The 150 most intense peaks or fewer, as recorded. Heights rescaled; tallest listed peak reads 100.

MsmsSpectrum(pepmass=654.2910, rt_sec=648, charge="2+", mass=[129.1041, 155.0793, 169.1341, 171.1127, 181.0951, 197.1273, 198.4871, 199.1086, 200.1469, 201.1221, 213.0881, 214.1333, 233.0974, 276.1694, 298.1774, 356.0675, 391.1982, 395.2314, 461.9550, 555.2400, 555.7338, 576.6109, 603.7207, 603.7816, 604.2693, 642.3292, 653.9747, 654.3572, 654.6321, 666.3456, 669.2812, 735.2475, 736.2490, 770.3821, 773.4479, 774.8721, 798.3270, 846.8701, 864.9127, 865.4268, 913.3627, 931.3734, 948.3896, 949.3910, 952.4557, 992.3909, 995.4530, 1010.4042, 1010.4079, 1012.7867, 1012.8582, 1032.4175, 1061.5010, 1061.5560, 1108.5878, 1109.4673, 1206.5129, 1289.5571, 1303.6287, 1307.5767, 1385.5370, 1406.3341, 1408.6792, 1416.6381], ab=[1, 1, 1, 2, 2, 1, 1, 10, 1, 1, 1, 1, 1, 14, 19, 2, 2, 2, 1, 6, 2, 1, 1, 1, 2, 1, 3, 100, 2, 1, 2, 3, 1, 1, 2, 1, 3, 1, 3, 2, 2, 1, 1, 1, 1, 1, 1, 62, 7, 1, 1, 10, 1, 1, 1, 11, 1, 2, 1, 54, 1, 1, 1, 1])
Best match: TPVPDEYDDTR [99%]
Modifications: none; Explained intensity: 42%; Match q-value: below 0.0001
Peak labels: 276.1694 = y2 | 391.1982 = y3 | 669.2812 = y5 | 798.3270 = y6 | 913.3627 = y7 | 1010.4079 = y8 | 1109.4673 = y9 | 555.2400 = y9²⁺ | 1206.5129 = y10 | 199.1086 = b2 | 298.1774 = b3 | 395.2314 = b4 | 1032.4175 = b9 | 992.3909 = y8-H2O | 181.0951 = b2-H2O | 171.1127 = a2 | 1307.5767 = p | 735.2475 = internal-PDEYDD | 736.2490 = internal-PDEYDD isotope

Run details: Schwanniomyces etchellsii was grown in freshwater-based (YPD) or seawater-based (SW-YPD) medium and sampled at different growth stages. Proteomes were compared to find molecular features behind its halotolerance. The proteins had been digested by trypsin. Instrument | TripleTOF 6600+.